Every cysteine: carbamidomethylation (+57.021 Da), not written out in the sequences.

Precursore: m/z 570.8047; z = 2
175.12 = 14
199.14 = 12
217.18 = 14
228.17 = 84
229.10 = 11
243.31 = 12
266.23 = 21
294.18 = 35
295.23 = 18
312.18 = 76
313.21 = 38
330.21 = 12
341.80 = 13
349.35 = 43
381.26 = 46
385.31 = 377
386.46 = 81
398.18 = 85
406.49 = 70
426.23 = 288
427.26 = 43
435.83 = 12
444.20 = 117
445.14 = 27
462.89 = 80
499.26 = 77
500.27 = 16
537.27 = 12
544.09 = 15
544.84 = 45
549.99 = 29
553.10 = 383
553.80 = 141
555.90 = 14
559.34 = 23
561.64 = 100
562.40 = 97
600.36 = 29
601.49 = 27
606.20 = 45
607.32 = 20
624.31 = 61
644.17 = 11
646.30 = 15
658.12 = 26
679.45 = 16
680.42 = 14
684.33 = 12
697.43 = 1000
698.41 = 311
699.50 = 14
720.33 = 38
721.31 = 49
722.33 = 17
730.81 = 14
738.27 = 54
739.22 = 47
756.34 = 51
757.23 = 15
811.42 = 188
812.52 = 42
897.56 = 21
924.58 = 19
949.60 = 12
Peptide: ESLNPTNPIR
Assignment confidence: 99%
Formula: C48H81N15O17
Theoretical neutral mass: 1139.5935 Da
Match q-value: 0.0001
Assigned peaks: {"175.12": "y1", "385.31": "y3", "499.26": "y4", "600.36": "y5", "697.43": "y6", "349.35": "y6^2", "811.42": "y7", "462.89": "y8^2", "444.20": "b4", "756.34": "b7", "312.18": "b3-18", "426.23": "b4-18", "624.31": "b6-18", "738.27": "b7-18", "561.64": "precursor-18^2", "386.46": "y3 isotope", "445.14": "b4 isotope", "500.27": "y4 isotope", "698.41": "y6 isotope", "757.23": "b7 isotope", "812.52": "y7 isotope"}

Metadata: Organism of origin: Magallana gigas. The protease here was trypsin. Fragment m/z values are accurate only to about 0.5.